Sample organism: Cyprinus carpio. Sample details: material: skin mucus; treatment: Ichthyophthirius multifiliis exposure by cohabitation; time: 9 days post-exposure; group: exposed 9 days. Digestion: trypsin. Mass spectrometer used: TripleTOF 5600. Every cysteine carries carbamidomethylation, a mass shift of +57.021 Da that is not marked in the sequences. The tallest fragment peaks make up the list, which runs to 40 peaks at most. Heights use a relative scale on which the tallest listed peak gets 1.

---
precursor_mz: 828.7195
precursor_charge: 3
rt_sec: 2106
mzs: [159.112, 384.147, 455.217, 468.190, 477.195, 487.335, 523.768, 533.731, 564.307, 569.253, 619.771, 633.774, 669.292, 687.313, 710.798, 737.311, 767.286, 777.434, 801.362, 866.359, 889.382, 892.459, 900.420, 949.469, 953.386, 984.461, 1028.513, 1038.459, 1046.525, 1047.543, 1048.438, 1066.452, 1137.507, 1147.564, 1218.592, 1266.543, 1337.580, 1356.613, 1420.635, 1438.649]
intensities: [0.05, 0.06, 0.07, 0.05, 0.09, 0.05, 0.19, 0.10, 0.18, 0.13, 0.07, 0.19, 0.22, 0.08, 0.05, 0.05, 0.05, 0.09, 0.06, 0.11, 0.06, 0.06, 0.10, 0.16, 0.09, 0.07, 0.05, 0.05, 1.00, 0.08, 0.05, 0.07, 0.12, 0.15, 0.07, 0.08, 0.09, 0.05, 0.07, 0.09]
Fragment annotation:
y5	564.307
y7	777.434
y8	892.459
y9	949.469
y10	1046.525
y10 2+	523.768
y11	1147.564
y12	1218.592
b6	737.311
b7	866.359
b8	953.386
b8 2+	477.195
b9	1066.452
b9 2+	533.731
b10	1137.507
b10 2+	569.253
b11	1266.543
b11 2+	633.774
b12	1337.580
b12 2+	669.292
b13	1438.649
y10-H2O	1028.513
b8-CH4SO	889.382
b8-H2O 2+	468.190
b9-H2O	1048.438
b13-H2O	1420.635
b13-H2O 2+	710.798
a2	159.112
Best match: SVEM(+15.99)HHESLAEATPGDNVGFNVK [0.99]
Molecular formula: C105H162N30O38S | Mass error: -0.8 ppm | Bonds covered: 12 of 22 | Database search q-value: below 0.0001 | Neutral mass: 2483.137 Da